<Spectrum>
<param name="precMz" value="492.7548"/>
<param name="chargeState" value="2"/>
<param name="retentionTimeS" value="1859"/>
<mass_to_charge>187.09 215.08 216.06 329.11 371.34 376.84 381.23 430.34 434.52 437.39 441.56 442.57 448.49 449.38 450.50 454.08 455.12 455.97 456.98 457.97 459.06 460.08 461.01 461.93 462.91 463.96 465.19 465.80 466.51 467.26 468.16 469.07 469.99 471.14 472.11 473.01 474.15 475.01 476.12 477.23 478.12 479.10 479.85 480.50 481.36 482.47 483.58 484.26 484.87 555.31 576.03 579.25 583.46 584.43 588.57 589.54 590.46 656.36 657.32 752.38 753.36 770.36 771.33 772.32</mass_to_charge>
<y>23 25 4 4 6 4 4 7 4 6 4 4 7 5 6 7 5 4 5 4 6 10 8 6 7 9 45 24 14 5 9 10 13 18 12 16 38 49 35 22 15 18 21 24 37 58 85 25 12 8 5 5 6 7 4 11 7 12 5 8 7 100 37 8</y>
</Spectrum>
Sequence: TLNTSSYAK (99%)
Monoisotopic mass: 983.4924 Da | Explained intensity: 32% | Observed mass: 983.495 Da | Order not fixed by the main ion series: T1-L2, Y7-K9
Fragment annotation: y3 (381.23), y4 (468.16), y5 (555.31), y6 (656.36), y7 (770.36), b2 (215.08), b3 (329.11), b4 (430.34), y7-H2O (752.38), a2 (187.09), precursor-H2O 2+ (483.58), y6 M+1 (657.32), y7 M+1 (771.33)

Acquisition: Species listed for the study: Streptococcus agalactiae FSL S3-026 and Streptococcus dysgalactiae subsp. equisimilis SK1249. The study examines how the multidomain architecture of the Streptococcus dysgalactiae phage endolysin PlySK1249 (amidase, LysM binding and CHAP endopeptidase domains) contributes to lysis and how host cell wall proteases cleave it. LC-MS/MS was used for three purposes: peptidoglycan digests from the full enzyme and truncated constructs, gel bands of proteolysed endolysin, and size-exclusion fractions of a cell wall protein extract, to identify the proteases. Peptidoglycan digests were filtered (5 kDa) and C18-desalted; gel bands and FASP-digested fractions were trypsin-digested. Nano-LC C18 reversed phase, data-dependent HCD on Q Exactive Plus or Orbitrap Fusion. The proteins were cleaved with trypsin. The fragment scans are low resolution (about ±0.5 m/z).